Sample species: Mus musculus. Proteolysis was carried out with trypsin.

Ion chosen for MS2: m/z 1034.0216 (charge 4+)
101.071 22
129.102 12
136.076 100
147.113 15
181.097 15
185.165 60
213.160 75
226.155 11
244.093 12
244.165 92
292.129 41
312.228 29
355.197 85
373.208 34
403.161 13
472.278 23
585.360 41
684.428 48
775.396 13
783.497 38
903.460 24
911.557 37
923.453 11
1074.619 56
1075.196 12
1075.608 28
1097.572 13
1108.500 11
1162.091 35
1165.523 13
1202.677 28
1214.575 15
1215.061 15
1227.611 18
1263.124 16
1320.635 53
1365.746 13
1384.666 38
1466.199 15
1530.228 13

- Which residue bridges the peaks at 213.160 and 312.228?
  That is a gap of 99.068, so it matches valine (V) (residue mass 99.068).

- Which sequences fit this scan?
  VLVLDDTNHERERLDQLFEMADQYQYQVVLVEPK
How sure: 0.99
Also possible: none in contention

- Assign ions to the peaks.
  m/z 147.11: y1
m/z 244.17: y2
m/z 373.21: y3
m/z 472.28: y4
m/z 585.36: y5
m/z 684.43: y6
m/z 783.50: y7
m/z 911.56: y8
m/z 1074.62: y9
m/z 1202.68: y10
m/z 1365.75: y11
m/z 213.16: b2
m/z 312.23: b3
m/z 903.46: b15(2+)
m/z 1097.57: b18(2+)
m/z 1162.09: b19(2+)
m/z 1227.61: b20(2+)
m/z 1263.12: b21(2+)
m/z 1320.64: b22(2+)
m/z 1384.67: b23(2+)
m/z 923.45: b23(3+)
m/z 1466.20: b24(2+)
m/z 1530.23: b25(2+)
m/z 129.10: y1-18
m/z 226.16: y2-18
m/z 355.20: y3-18
m/z 185.17: a2
m/z 244.09: internal DQ
m/z 292.13: internal QY
m/z 101.07: Imm-Q
m/z 136.08: Imm-Y

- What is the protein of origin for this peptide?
  2',3'-cyclic-nucleotide 3'-phosphodiesterase (Cnp, P16330), residues 117 to 150.